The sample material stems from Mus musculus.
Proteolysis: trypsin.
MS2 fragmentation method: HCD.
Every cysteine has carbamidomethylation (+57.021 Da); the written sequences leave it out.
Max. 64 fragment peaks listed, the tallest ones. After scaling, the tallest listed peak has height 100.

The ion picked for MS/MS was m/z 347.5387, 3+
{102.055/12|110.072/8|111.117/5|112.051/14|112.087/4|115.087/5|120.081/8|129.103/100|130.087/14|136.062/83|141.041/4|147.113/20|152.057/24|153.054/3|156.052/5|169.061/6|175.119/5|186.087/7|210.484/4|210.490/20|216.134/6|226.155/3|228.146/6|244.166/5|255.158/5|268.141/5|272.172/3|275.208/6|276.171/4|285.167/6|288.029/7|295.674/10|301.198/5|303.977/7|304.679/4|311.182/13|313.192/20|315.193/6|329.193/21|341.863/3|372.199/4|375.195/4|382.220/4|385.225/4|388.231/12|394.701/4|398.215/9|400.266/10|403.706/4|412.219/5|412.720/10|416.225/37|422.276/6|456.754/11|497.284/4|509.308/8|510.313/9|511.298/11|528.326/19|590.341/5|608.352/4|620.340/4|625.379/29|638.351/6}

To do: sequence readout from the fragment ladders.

Precursor m/z 347.5387 at 3+ works out to 1039.594 Da neutral mass.

y series (read from the C-terminus; start 19.018, water plus a proton):
y1 147.113: +128.095 = K
y2 244.166: +97.053 = P
y3 400.266: +156.100 = R
y4 528.326: +128.060 = Q
y5 625.379: +97.053 = P
From the final y ion to the full peptide (MH+): 415.22 = residues left unassigned

With a proton (1.007) as the starting point, the b ladder from the N-terminus reads:
b2 228.146: +227.139 = a gap consistent with A + R, or L/I + N, or Q + V
b3 329.193: +101.047 = T
b4 416.225: +87.032 = S

That gives [227.139]TSPQRPK; these steps do not settle the rest.

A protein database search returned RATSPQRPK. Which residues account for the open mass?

227.139 = RA (calculated 227.138)
The peptide's calculated mass is 1039.589 Da.

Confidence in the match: 99%
Interpreted peaks: {"y1+": 147.113, "y2+": 244.166, "y3+": 400.266, "y4+": 528.326, "y5+": 625.379, "y5++": 313.192, "b2+": 228.146, "b3+": 329.193, "b4+": 416.225, "y1-H2O+": 129.103, "y1-NH3+": 130.087, "y2-H2O+": 226.155, "y4-H2O+": 510.313, "y4-NH3+": 511.298, "y5-NH3+": 608.352, "y5-NH3++": 304.679, "b3-H2O+": 311.182, "b4-H2O+": 398.215, "a3+": 301.198, "a4+": 388.231, "precursor-NH3+++": 341.863, "internal-PQR": 382.220, "immonium R-NH3": 112.087}